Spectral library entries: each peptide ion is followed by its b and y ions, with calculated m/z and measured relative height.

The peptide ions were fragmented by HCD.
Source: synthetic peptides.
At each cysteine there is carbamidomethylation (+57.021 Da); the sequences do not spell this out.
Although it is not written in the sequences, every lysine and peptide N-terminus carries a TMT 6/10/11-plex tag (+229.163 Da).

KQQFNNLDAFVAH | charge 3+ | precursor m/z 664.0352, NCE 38
(156.077,1000) <y1>
(227.114,340) <y2>
(294.218,20) <b1++>
(326.182,40) <y3>
(358.247,40) <b2++>
(422.276,110) <b3++>
(495.810,70) <b4++>
(552.832,150) <b5++>
(587.428,30) <b1>
(609.853,350) <b6++>
(666.395,110) <b7++>
(723.909,910) <b8++>
(759.427,320) <b9++>
(832.962,50) <b10++>
(843.545,20) <b3>

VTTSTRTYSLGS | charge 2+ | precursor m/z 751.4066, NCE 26
(163.071,30) <y2>
(276.155,40) <y3>
(329.239,650) <b1>
(430.286,130) <b2>
(438.261,160) <b6++>
(488.785,120) <b7++>
(531.334,100) <b3>
(570.317,140) <b8++>
(587.291,50) <y11++>
(613.833,240) <b9++>
(618.366,90) <b4>
(670.375,620) <b10++>
(698.885,660) <b11++>
(719.414,90) <b5>
(875.515,70) <b6>
(884.447,50) <y8>
(971.479,150) <y9>
(1072.527,220) <y10>
(1139.626,60) <b8>
(1173.575,1000) <y11>
(1226.658,40) <b9>

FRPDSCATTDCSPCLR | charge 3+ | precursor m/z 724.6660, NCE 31
(175.119,340) <y1>
(288.203,40) <y2>
(373.213,1000) <b4++>
(416.729,50) <b5++>
(496.745,80) <b6++>
(532.263,160) <b7++>
(545.286,220) <y4>
(582.787,190) <b8++>
(632.318,120) <y5>
(633.311,170) <b9++>
(690.824,940) <b10++>
(770.840,130) <b11++>
(792.349,650) <y6>
(814.356,300) <b12++>
(907.376,220) <y7>
(942.897,140) <b14++>
(999.439,150) <b15++>
(1008.424,720) <y8>
(1109.471,140) <y9>
(1180.509,70) <y10>
(1427.571,280) <y12>

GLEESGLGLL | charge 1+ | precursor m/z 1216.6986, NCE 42
(287.192,1000) <b1>
(400.276,580) <b2>
(529.318,850) <b3>
(658.361,510) <b4>
(745.393,360) <b5>
(802.414,430) <b6>
(915.498,90) <b7>
(972.520,90) <b8>